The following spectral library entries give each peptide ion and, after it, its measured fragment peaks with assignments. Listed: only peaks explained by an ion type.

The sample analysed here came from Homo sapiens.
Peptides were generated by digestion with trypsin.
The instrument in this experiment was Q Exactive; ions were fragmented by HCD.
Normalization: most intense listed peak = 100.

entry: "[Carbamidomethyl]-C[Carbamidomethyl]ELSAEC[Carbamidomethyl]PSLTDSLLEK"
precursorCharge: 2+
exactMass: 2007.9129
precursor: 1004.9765
mass: [129.102,147.113,159.078,185.092,190.064,201.123,243.134,258.144,319.107,347.102,389.239,432.188,460.186,529.206,547.213,589.355,600.242,704.383,747.290,805.431,1102.597,1245.594,1262.629,1373.669,1391.662,1462.700,1549.741]
y: [32,8,5,6,26,8,3,11,35,100,7,6,37,20,15,22,16,24,12,15,41,7,21,6,17,12,19]
assignment: ["y1-H2O","y1","internal SA","internal PS","a1","internal LS","internal EL","y2-H2O","a2","b2","y3","a3","b3","b4-H2O","b4","y5","b5-H2O","y6","b6","y7","y10","y11-NH3","y11","y12-H2O","y12","y13","y14"]
ID confidence: 0.85
Could also be: C[Carbamidomethyl]E[Carbamidomethyl]LSAEC[Carbamidomethyl]PSLTDSLLEK, 0.05

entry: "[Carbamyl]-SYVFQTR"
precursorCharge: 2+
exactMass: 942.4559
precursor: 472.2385
mass: [131.045,136.076,158.092,175.119,259.140,276.098,276.134,276.166,294.108,387.200,393.177,404.224,534.266,551.293,650.361,813.425]
y: [3,100,6,23,5,27,3,5,9,4,3,15,5,84,52,12]
assignment: ["b1","imm Y","y1-NH3","y1","y2-NH3","b2-H2O","internal FQ","y2","b2","y3-NH3","b3","y3","y4-NH3","y4","y5","y6"]
ID confidence: 0.90